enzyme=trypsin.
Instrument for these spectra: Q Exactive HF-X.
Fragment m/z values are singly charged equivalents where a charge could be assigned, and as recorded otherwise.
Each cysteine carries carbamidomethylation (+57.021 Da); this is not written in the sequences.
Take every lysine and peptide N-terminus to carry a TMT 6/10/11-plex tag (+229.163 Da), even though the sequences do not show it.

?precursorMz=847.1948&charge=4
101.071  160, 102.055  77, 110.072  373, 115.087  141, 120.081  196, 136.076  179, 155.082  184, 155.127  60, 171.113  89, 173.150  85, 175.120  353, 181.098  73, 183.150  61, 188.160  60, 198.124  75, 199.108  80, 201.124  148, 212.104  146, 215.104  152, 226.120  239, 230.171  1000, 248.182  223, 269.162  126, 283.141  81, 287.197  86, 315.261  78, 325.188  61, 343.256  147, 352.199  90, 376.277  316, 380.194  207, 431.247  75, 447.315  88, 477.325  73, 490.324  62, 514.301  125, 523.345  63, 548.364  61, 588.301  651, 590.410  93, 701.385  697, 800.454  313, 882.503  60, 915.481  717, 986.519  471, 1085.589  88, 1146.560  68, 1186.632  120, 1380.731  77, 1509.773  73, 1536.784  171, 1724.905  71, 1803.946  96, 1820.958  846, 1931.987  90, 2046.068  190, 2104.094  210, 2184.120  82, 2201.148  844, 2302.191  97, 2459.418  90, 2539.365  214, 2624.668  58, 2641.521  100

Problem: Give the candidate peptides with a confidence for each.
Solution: GWDLVDAVTPGPQPTLEQLEEGGPRPLER (0.99)

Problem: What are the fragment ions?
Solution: 101.07 [immonium Q], 102.06 [immonium E], 155.08 [internal-PG], 171.11 [internal-AV], 175.12 [y1], 181.10 [internal-TP-H2O], 198.12 [internal-PQ-CO], 199.11 [internal-TP], 201.12 [internal-VT], 212.10 [internal-GGP], 215.10 [internal-VD], 226.12 [internal-PQ], 230.17 [tag ion], 283.14 [internal-GPQ], 380.19 [internal-PGPQ], 514.30 [y4], 588.30 [b3], 701.39 [b4], 800.45 [b5], 915.48 [b6], 986.52 [b7], 1085.59 [b8], 1186.63 [b9], 1380.73 [y12], 1509.77 [y13], 1803.95 [y16-NH3], 1820.96 [y16], 1931.99 [y17-NH3], 2046.07 [y18]

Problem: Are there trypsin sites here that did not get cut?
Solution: None were missed.

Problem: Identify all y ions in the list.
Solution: y1, y4, y12, y13, y16 and y18.

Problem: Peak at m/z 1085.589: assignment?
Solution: The m/z 1085.589 peak is b8, meaning the first 8 residues (GWDLVDAV), charge 1+.

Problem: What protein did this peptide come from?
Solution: Inverted formin-2 (INF2, Q27J81), residues 1046 to 1074.